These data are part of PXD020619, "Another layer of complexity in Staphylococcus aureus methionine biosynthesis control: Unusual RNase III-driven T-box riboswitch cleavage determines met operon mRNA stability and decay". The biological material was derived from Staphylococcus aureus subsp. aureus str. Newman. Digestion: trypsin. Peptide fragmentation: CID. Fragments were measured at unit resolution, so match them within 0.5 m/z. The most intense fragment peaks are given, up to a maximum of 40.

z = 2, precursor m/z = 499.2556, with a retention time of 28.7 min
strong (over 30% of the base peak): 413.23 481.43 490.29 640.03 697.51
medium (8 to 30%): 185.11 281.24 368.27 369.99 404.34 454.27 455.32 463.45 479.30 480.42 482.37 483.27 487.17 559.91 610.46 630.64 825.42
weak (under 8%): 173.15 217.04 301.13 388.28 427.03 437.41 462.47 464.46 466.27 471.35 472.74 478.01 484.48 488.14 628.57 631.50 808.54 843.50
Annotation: 368.27 (y3 +NVK(+8.01)), 610.46 (y5 +LE), 697.51 (y6 +S), 413.23 (y7^2+ +Q), 173.15 (b2 +GD), 301.13 (b3 +Q), 388.28 (b4 +S), 843.50 (b8), 479.30 (y4-18), 480.42 (y4-17), 808.54 (y7-17), 404.34 (y7-18^2+), 825.42 (b8-18 or y7), 490.29 (precursor-18^2+)
What it could be: {"GDQSLENVK(+8.01)": "very high, 99%"}
Modifications: a heavy SILAC label on K9; Formula: C34[13C]6H68N10[15N]2O17; Mass error: -0.1 ppm; Explained intensity: 47%; Cleavages seen: 5 of 8; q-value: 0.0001; Protein match: Uncharacterized protein (NWMN_0585, A0A0H3KET4); Position in protein: 42-50